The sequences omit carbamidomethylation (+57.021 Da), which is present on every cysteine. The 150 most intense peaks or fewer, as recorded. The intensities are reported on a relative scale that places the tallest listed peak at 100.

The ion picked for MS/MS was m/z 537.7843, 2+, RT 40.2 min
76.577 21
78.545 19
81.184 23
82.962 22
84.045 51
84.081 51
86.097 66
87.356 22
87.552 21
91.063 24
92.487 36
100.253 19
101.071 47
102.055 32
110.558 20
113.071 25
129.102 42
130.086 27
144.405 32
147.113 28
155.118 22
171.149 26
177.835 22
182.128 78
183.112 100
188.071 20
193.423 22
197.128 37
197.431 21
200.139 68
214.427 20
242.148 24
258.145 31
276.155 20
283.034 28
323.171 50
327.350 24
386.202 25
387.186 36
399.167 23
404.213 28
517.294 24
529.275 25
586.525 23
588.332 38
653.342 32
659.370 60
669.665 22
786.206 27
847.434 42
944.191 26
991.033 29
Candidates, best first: {"QVGMAALQEK": "secure, 99%"}
Molecular formula: C45H79N13O15S
Monoisotopic mass: 1073.5539 Da
Precursor mass error: +0.1 ppm
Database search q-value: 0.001
Residues whose order the peaks leave open: Q1-V2, G3-M4
Annotation: y1+ (147.11), y2+ (276.16), y3+ (404.21), y4+ (517.29), y5+ (588.33), y6+ (659.37), y8+ (847.43), y1-H2O+ (129.10), y1-NH3+ (130.09), y2-H2O+ (258.15), y3-H2O+ (386.20), y3-NH3+ (387.19), b4-NH3+ (399.17), b7-H2O+ (653.34), a1+ (101.07), a2+ (200.14), p-NH3++ (529.28), immonium E-H2O (84.05), immonium K-NH3 (84.08), immonium L/I (86.10), immonium E (102.06)

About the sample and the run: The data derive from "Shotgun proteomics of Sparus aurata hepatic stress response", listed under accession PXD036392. Origin (species): Sparus aurata. Recorded for this sample: material: liver; trial: net handling; time: 45 days. Digestion protease: trypsin. The measurements were made on Q Exactive.